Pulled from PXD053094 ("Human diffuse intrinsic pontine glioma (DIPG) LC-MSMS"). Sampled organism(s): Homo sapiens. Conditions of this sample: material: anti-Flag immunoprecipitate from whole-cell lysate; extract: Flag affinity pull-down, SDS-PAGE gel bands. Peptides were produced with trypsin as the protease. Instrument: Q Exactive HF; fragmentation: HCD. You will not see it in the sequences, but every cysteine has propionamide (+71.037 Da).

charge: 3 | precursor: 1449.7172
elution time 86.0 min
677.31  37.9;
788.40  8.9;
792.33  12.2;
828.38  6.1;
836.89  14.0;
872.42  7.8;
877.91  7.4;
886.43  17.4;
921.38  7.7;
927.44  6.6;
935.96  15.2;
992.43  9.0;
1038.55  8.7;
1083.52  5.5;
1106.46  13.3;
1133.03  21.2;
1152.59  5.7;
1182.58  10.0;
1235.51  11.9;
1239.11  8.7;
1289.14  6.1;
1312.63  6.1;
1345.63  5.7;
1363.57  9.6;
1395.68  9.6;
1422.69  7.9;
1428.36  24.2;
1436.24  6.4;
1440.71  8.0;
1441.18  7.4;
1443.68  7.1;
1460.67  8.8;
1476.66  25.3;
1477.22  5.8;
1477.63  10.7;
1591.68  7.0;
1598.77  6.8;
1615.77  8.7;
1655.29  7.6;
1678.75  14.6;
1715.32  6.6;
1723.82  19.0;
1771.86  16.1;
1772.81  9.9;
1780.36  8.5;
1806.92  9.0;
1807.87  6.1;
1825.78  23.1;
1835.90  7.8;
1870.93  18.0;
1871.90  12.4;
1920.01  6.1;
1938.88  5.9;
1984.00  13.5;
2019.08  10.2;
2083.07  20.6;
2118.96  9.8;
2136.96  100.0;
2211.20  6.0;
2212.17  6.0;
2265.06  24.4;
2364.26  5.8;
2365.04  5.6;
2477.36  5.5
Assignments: 677.31: y6 | 788.40: b7 | 792.33: y7 | 828.38: b15-NH3 2+ | 836.89: b15 2+ | 877.91: b16-NH3 2+ | 886.43: b16 2+ | 921.38: y8 | 927.44: b17-NH3 2+ | 935.96: b17 2+ | 992.43: y9 | 1038.55: b9 | 1106.46: y10 | 1133.03: y20 2+ | 1152.59: b10 | 1182.58: y21 2+ | 1235.51: y11 | 1239.11: y22 2+ | 1363.57: y12 | 1395.68: b12 | 1436.24: b26 2+ | 1443.68: prec-H2O 3+ | 1476.66: y13 | 1591.68: y14 | 1615.77: b14 | 1655.29: y30 2+ | 1715.32: y31-NH3 2+ | 1723.82: y31 2+ | 1771.86: b16 | 1780.36: y32 2+ | 1806.92: b17-CH4SO | 1825.78: y16 | 1835.90: b33 2+ | 1870.93: b17 | 1920.01: b18-CH4SO | 1938.88: y17 | 1984.00: b18 | 2019.08: b19-CH4SO | 2083.07: b19 | 2118.96: y19-H2O | 2136.96: y19 | 2211.20: b20 | 2265.06: y20
Candidate: ISM[Oxidation]VNNIIHNNEGYGVVLVKPTIFSDLQENAEDGTEENK
ID confidence: 99%
Mods: oxidation on M3
Theoretical neutral mass: 4346.1013 Da
Mass error: +6.6 ppm
Share of listed intensity explained: 77%